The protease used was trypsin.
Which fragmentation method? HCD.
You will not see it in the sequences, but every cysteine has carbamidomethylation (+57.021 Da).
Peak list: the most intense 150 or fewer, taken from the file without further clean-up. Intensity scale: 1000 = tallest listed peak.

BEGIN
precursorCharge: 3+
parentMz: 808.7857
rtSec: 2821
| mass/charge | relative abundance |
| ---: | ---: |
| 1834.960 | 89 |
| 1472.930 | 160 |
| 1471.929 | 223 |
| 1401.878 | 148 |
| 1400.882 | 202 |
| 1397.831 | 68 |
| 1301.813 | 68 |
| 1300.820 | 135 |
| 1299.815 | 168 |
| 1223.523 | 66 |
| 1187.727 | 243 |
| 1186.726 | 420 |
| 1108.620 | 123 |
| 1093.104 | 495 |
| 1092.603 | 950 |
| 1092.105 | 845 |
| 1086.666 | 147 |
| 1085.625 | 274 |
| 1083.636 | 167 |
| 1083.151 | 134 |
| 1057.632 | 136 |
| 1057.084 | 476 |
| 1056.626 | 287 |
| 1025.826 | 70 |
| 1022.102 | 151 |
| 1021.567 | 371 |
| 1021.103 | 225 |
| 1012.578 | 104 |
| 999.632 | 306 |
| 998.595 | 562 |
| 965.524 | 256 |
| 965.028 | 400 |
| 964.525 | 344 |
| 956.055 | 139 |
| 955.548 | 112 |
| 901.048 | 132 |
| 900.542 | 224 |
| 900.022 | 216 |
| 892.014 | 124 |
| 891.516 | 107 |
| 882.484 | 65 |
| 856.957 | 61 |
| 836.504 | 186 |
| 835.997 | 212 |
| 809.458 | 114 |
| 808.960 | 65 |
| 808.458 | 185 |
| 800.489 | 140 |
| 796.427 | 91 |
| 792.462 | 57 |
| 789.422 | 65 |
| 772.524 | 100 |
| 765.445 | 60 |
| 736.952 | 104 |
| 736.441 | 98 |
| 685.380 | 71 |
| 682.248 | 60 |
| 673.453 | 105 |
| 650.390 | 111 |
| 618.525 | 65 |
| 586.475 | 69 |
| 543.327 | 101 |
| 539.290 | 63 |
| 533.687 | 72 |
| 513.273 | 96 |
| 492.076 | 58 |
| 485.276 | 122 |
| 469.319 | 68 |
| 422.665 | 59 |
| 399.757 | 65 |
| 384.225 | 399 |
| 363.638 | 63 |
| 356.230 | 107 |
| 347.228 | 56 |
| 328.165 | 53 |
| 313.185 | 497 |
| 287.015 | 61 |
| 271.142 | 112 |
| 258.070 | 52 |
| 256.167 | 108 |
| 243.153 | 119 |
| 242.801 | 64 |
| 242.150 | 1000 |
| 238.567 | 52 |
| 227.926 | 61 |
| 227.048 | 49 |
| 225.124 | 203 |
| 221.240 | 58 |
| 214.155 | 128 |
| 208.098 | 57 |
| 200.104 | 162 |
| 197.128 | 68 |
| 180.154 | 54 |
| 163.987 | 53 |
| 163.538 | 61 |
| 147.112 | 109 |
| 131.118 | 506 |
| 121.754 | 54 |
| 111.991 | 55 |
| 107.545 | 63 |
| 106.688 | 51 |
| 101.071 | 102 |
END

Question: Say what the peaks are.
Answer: 147.112 -> y(1) +K, 347.228 -> y(3) +SL, 998.595 -> y(9), 1085.625 -> y(10) +S, 543.327 -> y(10)++, 650.390 -> y(12)++ +LT, 736.441 -> y(14)++ +AT, 900.022 -> y(17)++ +QAQ, 964.525 -> y(18)++ +E, 1092.105 -> y(21)++ +AAL, 242.150 -> b(2) +LQ, 313.185 -> b(3) +A, 384.225 -> b(4) +A, 225.124 -> b(2)-NH3, 214.155 -> a(2), 356.230 -> a(4), 256.167 -> internal AAL, 271.142 -> internal QAA, 539.290 -> internal PEVGR, 101.071 -> imm. Q, 243.153 -> b(2) isotope, 965.028 -> y(18)++ isotope, 965.524 -> y(18)++ 2nd isotope, 1092.603 -> y(21)++ isotope, 1093.104 -> y(21)++ 2nd isotope

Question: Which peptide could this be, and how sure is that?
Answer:
1. LQAALEQAQATLTSPEVGRLSLK: 99%

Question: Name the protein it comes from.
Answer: Nesprin-1 (SYNE1, Q8NF91), residues 5644 to 5666.

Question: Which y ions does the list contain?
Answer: y1, y3, y9, y10, y12, y14, y17, y18 and y21.